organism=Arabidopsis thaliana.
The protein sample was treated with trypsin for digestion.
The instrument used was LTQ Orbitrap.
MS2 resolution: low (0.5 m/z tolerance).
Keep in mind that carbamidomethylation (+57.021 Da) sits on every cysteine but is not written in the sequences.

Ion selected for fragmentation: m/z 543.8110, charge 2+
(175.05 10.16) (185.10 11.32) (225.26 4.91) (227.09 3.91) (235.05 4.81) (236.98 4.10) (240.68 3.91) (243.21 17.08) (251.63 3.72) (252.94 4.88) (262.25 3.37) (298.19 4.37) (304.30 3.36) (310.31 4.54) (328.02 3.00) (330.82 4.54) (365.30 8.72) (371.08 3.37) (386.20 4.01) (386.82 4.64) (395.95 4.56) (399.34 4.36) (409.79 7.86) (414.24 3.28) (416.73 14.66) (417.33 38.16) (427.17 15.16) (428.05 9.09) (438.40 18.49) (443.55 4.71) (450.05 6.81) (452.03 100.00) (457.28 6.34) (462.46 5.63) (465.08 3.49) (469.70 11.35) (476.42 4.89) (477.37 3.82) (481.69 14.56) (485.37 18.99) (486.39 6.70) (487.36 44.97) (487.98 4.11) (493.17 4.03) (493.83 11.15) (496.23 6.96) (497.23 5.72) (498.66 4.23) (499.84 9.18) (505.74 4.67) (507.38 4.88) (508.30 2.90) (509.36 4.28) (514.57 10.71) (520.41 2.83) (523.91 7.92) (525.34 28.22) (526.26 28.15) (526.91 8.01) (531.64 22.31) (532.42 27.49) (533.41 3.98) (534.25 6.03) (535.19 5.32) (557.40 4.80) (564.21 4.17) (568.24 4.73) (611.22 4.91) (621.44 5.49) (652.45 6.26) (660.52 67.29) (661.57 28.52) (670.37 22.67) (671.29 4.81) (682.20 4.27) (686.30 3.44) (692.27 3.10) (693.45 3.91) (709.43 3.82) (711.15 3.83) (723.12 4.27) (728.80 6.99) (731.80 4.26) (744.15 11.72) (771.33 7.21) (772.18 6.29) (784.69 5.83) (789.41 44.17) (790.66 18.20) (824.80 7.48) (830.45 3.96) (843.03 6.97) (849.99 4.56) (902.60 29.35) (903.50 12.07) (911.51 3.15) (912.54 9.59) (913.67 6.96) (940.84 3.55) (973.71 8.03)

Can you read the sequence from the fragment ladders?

Precursor m/z 543.8110 at 2+ works out to 1085.607 Da neutral mass.

y ions, from the C-terminus, starting at water plus a proton (19.018):
y1 175.05: +156.03 = R
y2 304.30: +129.25 = E
y3 417.33: +113.03 = L/I
y4 532.42: +115.09 = D
y5 660.52: +128.10 = K/Q
y6 789.41: +128.89 = E
y7 902.60: +113.19 = L/I
y8 973.71: +71.11 = A
Remaining mass between the last y ion and MH+: 112.90 = L/I

b series, read from the N-terminus, starting from a proton (1.007):
b2 185.10: +184.09 = tentatively A + L/I, or P + S, order unknown
b3 298.19: +113.09 = L/I
b4 427.17: +128.98 = E
b6 670.37: +243.20 = tentatively D + K/Q, or E + N, or G + W, or R + S, order unknown
b8 912.54: +242.17 = tentatively E + L/I, or K/Q + N, order unknown
Remaining mass between the last b ion and MH+ - H2O: 156.06 = R

The peptide IALEKDLER is the match, with a theoretical mass of 1085.608 Da. Telling L from I or K from Q takes more than these masses.

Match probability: 99%
Ions assigned: 175.05 (y1) | 304.30 (y2) | 417.33 (y3) | 532.42 (y4) | 660.52 (y5) | 789.41 (y6) | 902.60 (y7) | 452.03 (y7^2) | 973.71 (y8) | 487.36 (y8^2) | 185.10 (b2) | 298.19 (b3) | 427.17 (b4) | 670.37 (b6) | 912.54 (b8) | 652.45 (b6-H2O) | 533.41 (y4+i) | 661.57 (y5+i) | 671.29 (b6+i) | 903.50 (y7+i) | 913.67 (b8+i)